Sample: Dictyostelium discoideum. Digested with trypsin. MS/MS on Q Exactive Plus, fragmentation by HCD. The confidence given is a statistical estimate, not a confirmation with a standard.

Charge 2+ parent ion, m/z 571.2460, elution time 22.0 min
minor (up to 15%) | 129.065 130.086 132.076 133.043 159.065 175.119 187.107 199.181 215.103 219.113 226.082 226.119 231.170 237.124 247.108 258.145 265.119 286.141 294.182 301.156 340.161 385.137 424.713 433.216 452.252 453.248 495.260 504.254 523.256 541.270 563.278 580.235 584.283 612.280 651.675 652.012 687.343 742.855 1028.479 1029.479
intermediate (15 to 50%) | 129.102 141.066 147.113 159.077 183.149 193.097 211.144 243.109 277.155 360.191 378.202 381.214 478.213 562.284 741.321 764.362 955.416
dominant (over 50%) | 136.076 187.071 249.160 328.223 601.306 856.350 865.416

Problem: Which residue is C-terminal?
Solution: Residue: lysine (K).

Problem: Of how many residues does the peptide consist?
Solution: Number of residues: 10.

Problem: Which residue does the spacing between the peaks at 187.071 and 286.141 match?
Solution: Subtraction gives 99.070, which matches the residue mass of valine (V) (99.068).

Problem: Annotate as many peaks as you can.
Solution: 147.113 = y1+; 294.182 = y2+; 381.214 = y3+; 452.252 = y4+; 612.280 = y5+; 741.321 = y6+; 856.350 = y7+; 955.416 = y8+; 478.213 = y8++; 187.071 = b2+; 286.141 = b3+; 129.102 = y1-H2O+; 130.086 = y1-NH3+; 277.155 = y2-NH3+; 159.077 = a2+; 258.145 = a3+; 133.043 = imm. C(cam)

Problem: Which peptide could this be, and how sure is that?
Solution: GEVDEC[+57.0215]ASFK
Assignment confidence: very high
Likely interfering peptide: LYTYPQNSR (2+), giving 175.119 = y1+; 378.202 = b3+; 504.254 = y4+; 601.306 = y5+; 865.416 = y7+; 1028.479 = y8+